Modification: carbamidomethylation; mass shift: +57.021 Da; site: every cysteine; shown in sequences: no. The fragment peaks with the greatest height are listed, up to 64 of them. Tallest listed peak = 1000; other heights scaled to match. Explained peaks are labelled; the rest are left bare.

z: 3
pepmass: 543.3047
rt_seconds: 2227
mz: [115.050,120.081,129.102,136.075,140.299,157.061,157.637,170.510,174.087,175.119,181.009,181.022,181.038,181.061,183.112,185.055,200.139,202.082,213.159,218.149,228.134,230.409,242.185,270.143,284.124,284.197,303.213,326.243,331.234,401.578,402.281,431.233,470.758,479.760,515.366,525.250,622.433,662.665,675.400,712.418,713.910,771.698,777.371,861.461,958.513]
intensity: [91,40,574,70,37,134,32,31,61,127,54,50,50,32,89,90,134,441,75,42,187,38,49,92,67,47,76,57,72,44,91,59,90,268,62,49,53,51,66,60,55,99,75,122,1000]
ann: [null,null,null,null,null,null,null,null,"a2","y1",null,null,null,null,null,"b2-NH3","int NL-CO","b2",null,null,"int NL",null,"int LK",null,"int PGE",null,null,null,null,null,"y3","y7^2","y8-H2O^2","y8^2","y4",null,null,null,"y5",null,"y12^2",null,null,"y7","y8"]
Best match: SNLNLKPGECLKVR (prob. 99%)
Modified residues: only the fixed ones
Molecular formula: C69H122N22O21S
Calculated mass: 1626.8876 Da
Error: +2.9 ppm
Matched intensity: 57%
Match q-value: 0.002
Protein match: Galectin-1 (Lgals1, P16045)
Protein positions: 8-21
Organism: Mus musculus
Specificity: one end was not made by the enzyme

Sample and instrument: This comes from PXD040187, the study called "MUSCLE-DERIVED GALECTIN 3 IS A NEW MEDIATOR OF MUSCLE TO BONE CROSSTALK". The origin of the sample is Mus musculus. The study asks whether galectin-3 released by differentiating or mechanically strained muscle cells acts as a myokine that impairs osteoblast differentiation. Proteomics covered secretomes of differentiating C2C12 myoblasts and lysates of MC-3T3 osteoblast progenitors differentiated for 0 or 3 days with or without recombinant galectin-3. Enzymatic digestion was performed using trypsin. The measurements were made on Q Exactive.